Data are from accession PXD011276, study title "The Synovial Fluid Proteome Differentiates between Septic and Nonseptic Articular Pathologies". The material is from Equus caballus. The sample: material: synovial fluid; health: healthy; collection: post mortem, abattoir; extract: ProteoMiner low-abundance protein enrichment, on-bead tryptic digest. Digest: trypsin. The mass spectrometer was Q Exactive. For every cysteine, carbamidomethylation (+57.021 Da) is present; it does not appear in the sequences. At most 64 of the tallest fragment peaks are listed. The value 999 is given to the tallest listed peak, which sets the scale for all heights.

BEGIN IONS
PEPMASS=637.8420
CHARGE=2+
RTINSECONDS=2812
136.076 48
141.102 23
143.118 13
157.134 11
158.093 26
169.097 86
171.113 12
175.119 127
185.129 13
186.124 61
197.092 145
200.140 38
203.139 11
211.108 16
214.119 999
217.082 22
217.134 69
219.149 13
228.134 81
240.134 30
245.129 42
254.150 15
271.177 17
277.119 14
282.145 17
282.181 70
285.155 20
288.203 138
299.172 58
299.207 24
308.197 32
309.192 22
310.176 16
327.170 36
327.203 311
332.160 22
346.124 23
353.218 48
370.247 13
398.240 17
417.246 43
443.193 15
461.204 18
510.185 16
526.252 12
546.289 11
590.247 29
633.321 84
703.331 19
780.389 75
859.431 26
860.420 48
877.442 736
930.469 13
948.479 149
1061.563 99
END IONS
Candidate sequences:
1. VNLAPFSEELR	high, 99%
Modifications: none
Elemental formula: C57H91N15O18
Calculated monoisotopic mass: 1273.6667 Da
Precursor error: +2.2 ppm
Intensity explained: 91%
Bond coverage: 9 of 10
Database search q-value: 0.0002
Protein's organism: Equus caballus
Assigned peaks:
mz,ion
141.102,internal-AP-CO
157.134,internal-LA-CO
158.093,y1-NH3
169.097,internal-AP
175.119,y1
185.129,internal-LA
186.124,a2
197.092,b2-NH3
200.140,internal-NL-CO
214.119,b2
217.082,internal-SE
217.134,internal-PF-CO
228.134,internal-NL
245.129,internal-PF
271.177,y2-NH3
282.181,internal-LAP
288.203,y2
299.172,internal-NLA
299.207,a3
309.192,b3-H2O
310.176,b3-NH3
327.203,b3
332.160,internal-PFS
346.124,internal-SEE
370.247,a4
398.240,b4
417.246,y3
461.204,internal-PFSE
546.289,y4
590.247,internal-PFSEE
633.321,y5
703.331,internal-PFSEEL
780.389,y6
859.431,y7-H2O
860.420,y7-NH3
877.442,y7
930.469,y8-H2O
948.479,y8
1061.563,y9